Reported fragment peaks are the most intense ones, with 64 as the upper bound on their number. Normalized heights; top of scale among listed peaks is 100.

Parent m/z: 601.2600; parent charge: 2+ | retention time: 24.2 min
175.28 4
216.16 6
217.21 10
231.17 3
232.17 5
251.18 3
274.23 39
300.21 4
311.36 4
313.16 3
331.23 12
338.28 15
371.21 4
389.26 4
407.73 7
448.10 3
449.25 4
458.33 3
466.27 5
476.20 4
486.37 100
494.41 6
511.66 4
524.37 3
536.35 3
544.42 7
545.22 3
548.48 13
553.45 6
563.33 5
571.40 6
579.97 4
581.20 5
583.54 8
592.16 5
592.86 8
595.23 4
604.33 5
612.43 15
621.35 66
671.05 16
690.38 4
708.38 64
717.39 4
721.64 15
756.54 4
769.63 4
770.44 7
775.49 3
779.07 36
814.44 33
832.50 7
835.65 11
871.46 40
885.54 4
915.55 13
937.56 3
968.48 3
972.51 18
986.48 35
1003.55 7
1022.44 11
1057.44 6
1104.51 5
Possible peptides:
* SGADYSPYEGR (prob. 0.99)
Intensity explained: 36%; Observed mass: 1200.505 Da
Peak annotations: 175.28 = y1, 232.17 = y2, 524.37 = y4, 621.35 = y5, 708.38 = y6, 871.46 = y7, 986.48 = y8, 1057.44 = y9, 216.16 = b3, 331.23 = b4, 581.20 = b6, 604.33 = y5-NH3, 690.38 = y6-H2O, 968.48 = y8-H2O, 313.16 = b4-H2O, 476.20 = b5-H2O, 563.33 = b6-H2O, 466.27 = a5

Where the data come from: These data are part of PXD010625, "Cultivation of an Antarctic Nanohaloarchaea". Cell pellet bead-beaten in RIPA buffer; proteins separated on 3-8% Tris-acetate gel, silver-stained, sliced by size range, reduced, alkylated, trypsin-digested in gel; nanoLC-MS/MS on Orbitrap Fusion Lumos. Conditions of this sample: run type: fraction series; organism: Candidatus Nanohaloarchaeum antarcticus with Halorubrum lacusprofundi (enrichment co-culture); material: cells (whole cell protein extract); extract: SDS-PAGE gel slice, in-gel trypsin digest; fraction: gel slice 52-95 kDa. The enzyme used for digestion was trypsin. Spectra were acquired on Orbitrap Fusion Lumos. Fragments were measured at unit resolution, so match them within 0.5 m/z.